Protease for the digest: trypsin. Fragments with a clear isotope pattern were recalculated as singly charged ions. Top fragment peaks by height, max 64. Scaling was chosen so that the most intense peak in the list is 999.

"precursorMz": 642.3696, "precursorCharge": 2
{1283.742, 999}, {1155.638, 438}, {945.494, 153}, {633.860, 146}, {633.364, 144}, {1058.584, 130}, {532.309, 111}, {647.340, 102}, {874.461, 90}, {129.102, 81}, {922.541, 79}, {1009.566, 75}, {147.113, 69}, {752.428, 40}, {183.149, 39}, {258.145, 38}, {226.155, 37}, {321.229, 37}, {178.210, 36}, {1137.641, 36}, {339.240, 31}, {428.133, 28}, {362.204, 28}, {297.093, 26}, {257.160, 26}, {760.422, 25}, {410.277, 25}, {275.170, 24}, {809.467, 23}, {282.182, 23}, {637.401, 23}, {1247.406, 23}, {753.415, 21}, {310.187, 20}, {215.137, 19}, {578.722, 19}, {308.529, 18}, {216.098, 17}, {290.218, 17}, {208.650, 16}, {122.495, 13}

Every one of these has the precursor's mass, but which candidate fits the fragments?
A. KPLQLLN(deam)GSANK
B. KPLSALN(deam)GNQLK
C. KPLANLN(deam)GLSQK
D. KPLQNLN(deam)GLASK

C

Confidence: 99%
Assignments: y(1)-H2O = 129.102, y(1) = 147.113, int(SQ) = 216.098, b(2) = 226.155, y(2)-H2O = 257.160, y(2)-NH3 = 258.145, y(2) = 275.170, int(PLA) = 282.182, b(3)-H2O = 321.229, b(3) = 339.240, y(3) = 362.204, b(4) = 410.277, y(5) = 532.309, p-H2O²⁺ = 633.364, p-NH3²⁺ = 633.860, b(6) = 637.401, y(6) = 647.340, b(7) = 752.428, y(7) = 760.422, y(8) = 874.461, b(9) = 922.541, y(9) = 945.494, b(10) = 1009.566, y(10) = 1058.584, b(11) = 1137.641, y(11) = 1155.638